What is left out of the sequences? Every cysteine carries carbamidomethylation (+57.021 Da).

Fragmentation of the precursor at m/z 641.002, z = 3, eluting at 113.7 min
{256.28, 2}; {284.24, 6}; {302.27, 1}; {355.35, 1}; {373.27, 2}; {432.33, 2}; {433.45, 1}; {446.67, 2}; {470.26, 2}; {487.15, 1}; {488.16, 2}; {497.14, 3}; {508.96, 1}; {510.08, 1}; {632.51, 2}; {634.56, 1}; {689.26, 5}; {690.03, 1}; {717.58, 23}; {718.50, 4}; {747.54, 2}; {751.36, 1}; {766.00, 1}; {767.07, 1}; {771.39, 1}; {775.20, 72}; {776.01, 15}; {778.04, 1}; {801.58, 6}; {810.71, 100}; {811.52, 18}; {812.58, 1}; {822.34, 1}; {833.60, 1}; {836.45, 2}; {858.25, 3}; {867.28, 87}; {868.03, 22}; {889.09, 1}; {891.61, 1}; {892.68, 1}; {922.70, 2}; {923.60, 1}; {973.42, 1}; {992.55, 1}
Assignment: STLADGLLSATGSLSDREK (secure, 99%)
Elemental formula: C79H137N23O32 | Calculated monoisotopic mass: 1919.9800 Da | Bonds covered: 8 of 18 | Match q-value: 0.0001 | Source protein: Elongation factor 4 (lepA, P60930) | Residues: 20-38 | Measured neutral mass: 1919.984 Da
Ion assignments:
810.71,y16++
867.28,y17++
775.20,y15++
717.58,y14++
801.58,y16-H2O++
284.24,b3-H2O
689.26,y13++
497.14,y9++
432.33,y3
373.27,b4
632.51,y12++

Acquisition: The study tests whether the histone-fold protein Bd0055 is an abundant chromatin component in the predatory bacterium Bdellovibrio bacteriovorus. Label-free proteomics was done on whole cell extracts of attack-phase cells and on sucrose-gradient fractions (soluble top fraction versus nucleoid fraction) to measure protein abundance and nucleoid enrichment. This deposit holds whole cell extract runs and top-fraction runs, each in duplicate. Protease for the digest: trypsin. The fragments were produced by CID. Expect fragment mass errors of up to 0.5 m/z.